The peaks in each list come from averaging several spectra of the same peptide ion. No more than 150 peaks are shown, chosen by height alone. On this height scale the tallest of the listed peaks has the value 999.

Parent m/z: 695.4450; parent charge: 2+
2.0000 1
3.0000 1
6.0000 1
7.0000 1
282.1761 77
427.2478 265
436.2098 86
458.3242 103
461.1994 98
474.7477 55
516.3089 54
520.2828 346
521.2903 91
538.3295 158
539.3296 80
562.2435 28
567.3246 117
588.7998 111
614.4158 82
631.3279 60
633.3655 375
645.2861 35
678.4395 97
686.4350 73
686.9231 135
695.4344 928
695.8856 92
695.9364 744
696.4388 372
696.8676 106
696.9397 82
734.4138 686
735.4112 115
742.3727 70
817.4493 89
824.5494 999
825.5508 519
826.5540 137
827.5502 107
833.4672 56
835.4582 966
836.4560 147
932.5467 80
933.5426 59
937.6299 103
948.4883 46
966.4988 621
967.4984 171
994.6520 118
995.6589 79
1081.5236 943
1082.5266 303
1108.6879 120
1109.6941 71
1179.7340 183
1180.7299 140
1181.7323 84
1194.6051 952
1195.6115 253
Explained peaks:
b3	282.1761
b5-NH3	436.2098
y4	458.3242
y6	614.4158
p-H2O 2+	686.4350
p-NH3 2+	686.9231
p 2+	695.4344
p 2+ iso1	695.9364
p 2+ iso2	696.4388
p 2+ iso3	696.9397
y8	824.5494
y8 iso1	825.5508
y8 iso2	826.5540
y8 iso3	827.5502
b9	833.4672
b10	932.5467
b10 iso1	933.5426
y9	937.6299
y10	994.6520
y10 iso1	995.6589
y11	1108.6879
y11 iso1	1109.6941
y12	1179.7340
y12 iso1	1180.7299
y12 iso2	1181.7323
Interpretation: PLANGIPIGVVLVK
Conf.: 99%
PTMs: none
Calculated mass: 1388.8755 Da
Share of listed intensity explained: 42%
Backbone bonds with an ion: 8 of 13

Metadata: The sample was prepared from Zea mays. The data were collected using CID fragmentation.